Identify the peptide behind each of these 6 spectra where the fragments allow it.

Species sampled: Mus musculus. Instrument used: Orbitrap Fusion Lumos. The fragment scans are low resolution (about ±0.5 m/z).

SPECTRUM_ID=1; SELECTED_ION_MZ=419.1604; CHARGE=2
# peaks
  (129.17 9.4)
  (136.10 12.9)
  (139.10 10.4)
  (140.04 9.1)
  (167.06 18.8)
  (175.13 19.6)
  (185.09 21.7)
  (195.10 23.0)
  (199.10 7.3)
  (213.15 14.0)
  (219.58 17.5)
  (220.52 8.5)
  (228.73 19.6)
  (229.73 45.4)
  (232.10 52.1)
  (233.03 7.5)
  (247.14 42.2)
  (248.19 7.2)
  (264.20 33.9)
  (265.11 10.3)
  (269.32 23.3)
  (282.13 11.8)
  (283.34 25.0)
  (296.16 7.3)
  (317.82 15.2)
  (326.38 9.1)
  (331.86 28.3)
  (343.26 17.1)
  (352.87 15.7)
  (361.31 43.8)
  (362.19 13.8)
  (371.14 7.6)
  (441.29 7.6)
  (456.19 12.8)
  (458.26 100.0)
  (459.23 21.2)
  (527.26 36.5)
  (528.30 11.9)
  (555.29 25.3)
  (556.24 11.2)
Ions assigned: 175.13 y1 +R | 232.10 y2 +G | 361.31 y3 +E | 458.26 y4 +P | 229.73 y4^2 | 213.15 b2 +DP | 441.29 y4-NH3 | 527.26 y5-H3PO4 | 264.20 y5-H3PO4^2 | 195.10 b2-H2O | 282.13 b3-H3PO4 | 185.09 a2 | 459.23 y4 13C | 528.30 y5-H3PO4 13C
Top candidate: DPS(+79.97)PEGR
ID confidence: high, 99%
Mass error: -0.4 ppm; Bond coverage: 5 of 6; From protein: Diacylglycerol kinase zeta (Dgkz, Q80UP3); Order not shown by the fragments: D1-P2

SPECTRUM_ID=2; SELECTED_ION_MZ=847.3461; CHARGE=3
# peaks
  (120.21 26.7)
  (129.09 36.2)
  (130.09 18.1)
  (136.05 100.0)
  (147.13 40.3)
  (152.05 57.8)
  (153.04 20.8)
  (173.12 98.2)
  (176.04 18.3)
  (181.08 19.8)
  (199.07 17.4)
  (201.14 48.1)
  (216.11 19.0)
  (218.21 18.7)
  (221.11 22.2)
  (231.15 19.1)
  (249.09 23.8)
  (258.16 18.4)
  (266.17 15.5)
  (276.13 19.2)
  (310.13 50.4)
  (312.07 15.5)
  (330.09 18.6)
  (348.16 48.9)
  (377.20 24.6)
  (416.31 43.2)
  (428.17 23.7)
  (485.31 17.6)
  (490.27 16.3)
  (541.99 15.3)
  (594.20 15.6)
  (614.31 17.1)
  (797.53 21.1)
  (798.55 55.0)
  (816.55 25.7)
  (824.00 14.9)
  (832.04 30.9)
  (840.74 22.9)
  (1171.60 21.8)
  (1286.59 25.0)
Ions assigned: no ion series assigned
Top candidate: no peptide assigned

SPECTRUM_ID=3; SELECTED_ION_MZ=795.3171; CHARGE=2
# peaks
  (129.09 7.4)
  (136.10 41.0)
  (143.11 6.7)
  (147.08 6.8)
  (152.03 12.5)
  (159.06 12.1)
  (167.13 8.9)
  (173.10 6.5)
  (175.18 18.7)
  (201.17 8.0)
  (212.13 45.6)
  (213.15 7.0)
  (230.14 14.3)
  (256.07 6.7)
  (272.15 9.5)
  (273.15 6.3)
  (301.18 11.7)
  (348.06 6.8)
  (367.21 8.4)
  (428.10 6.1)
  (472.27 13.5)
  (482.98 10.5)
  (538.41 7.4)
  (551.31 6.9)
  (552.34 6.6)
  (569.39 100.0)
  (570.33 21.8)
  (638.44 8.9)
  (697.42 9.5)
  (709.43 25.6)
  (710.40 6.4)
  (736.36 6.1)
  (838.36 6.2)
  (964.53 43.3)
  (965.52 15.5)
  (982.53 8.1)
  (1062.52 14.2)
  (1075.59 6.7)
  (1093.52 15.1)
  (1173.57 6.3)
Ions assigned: 175.18 y1 +R | 472.27 y4 +PSL | 569.39 y5 +P | 736.36 y6 +S(+79.97) | 159.06 b2 +AS | 230.14 b3 +A | 301.18 b4 +A | 551.31 y5-H2O | 638.44 y6-H3PO4 | 709.43 y7-H3PO4 | 838.36 y8-H3PO4 | 1062.52 y10-H3PO4 | 212.13 b3-H2O | 570.33 y5 13C | 710.40 y7-H3PO4 13C
Top candidate: ASAAEGS(+79.97)EAS(+79.97)PPSLR
ID confidence: high, 99%
Mass error: +1.6 ppm; Bond coverage: 7 of 14; From protein: Kelch repeat and BTB domain-containing protein 11 (Kbtbd11, Q8BNW9); Order not shown by the fragments: A1-S2, E5-A9, P12-L14

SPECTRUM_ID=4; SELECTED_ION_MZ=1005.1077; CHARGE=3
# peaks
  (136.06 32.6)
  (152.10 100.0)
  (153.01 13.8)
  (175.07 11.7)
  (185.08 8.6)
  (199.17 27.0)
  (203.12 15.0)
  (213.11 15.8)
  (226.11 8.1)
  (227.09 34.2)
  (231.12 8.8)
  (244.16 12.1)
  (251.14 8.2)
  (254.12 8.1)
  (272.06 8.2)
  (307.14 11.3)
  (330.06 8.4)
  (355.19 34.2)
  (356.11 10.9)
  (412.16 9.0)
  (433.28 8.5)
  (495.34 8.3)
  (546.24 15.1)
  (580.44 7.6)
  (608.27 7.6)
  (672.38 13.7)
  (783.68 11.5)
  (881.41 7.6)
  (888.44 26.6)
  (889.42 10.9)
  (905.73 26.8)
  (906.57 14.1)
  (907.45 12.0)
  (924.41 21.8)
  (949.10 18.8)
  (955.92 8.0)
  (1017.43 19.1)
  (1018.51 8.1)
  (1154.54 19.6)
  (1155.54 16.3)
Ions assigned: no ion series assigned
Top candidate: unassigned

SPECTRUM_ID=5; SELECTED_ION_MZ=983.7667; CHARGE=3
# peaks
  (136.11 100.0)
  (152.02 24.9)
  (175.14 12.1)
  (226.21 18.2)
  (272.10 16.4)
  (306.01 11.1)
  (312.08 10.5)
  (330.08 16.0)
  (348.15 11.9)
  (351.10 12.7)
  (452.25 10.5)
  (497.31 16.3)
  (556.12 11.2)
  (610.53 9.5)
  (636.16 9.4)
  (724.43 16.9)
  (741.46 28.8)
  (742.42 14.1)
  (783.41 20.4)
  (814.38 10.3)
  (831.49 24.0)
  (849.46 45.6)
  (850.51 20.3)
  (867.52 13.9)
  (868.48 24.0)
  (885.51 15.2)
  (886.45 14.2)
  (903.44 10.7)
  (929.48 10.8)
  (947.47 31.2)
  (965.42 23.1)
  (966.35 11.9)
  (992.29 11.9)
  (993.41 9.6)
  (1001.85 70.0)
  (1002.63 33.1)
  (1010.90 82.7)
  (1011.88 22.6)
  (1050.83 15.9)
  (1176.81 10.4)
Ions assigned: no ion series assigned
Top candidate: unknown

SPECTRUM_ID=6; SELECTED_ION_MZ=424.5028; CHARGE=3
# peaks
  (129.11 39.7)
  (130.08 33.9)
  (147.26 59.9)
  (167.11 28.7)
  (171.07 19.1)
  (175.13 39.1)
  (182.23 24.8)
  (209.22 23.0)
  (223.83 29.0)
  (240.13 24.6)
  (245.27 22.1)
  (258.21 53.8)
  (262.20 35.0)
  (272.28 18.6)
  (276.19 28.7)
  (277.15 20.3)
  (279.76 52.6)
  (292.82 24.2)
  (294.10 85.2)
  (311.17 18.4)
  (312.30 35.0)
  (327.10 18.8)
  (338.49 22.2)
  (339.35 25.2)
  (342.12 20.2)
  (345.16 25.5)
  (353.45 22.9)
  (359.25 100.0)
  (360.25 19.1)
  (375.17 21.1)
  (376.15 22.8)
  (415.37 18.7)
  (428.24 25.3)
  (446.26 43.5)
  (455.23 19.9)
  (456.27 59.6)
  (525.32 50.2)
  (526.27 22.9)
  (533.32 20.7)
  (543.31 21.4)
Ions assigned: 175.13 y1 +R | 262.20 y2 +S | 359.25 y3 +P | 446.26 y4 +S | 223.83 y4^2 | 543.31 y5 +P | 272.28 y5^2 | 294.10 b2 +RH | 428.24 y4-H2O | 182.23 b3-H3PO4^2 | 129.11 a1 | 276.19 b2-H2O or b6^3 | 360.25 y3 13C
Top candidate: RHS(+79.97)TS(+79.97)PSPSR
ID confidence: low, 45%
Other contenders: RHSTS(+79.97)PS(+79.97)PSR - very low, 20%; RHST(+79.97)S(+79.97)PSPSR - very low, 15%; RHS(+79.97)T(+79.97)SPSPSR - very low, 10%
The peaks do not settle the modification site.
From protein: U2 snRNP-associated SURP motif-containing protein (U2surp, Q6NV83)